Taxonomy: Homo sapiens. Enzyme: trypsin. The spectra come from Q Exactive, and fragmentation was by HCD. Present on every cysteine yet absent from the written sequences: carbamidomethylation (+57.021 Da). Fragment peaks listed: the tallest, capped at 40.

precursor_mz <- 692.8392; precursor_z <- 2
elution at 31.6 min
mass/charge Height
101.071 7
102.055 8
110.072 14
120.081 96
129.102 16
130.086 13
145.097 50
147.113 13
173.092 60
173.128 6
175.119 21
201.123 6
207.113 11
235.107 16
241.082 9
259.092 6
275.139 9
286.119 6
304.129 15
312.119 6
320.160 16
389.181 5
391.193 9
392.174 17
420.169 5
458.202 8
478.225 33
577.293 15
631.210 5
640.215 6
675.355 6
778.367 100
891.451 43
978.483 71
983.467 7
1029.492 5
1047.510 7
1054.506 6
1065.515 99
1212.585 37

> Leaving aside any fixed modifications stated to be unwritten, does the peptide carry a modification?
No, none to report.

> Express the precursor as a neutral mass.
In daltons, 1383.664, from (m/z − 1.00728) × 2.

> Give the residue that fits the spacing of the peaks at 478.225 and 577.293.
For a gap of 99.068, the match is valine (V), with residue mass 99.068.

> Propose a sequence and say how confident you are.
TAFSSLSNVSSER
How sure: almost certain, 99%

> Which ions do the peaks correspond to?
778.367 (y7+), 1065.515 (y10+), 120.081 (F immonium), 978.483 (y9+), 173.092 (b2+), 145.097 (a2+), 891.451 (y8+), 1212.585 (y11+), 478.225 (y4+), 175.119 (y1+), 235.107 (int(FS)), 320.160 (b3+), 577.293 (y5+), 207.113 (int(FS-CO)), 391.193 (y3+), 102.055 (E immonium), 1047.510 (y10-H2O+), 173.128 (int(SL-CO)), 201.123 (int(SL)), 389.181 (b4-H2O+)

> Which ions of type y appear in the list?
y1, y3, y4, y5, y7, y8, y9, y10 and y11.

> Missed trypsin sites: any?
Count: 0.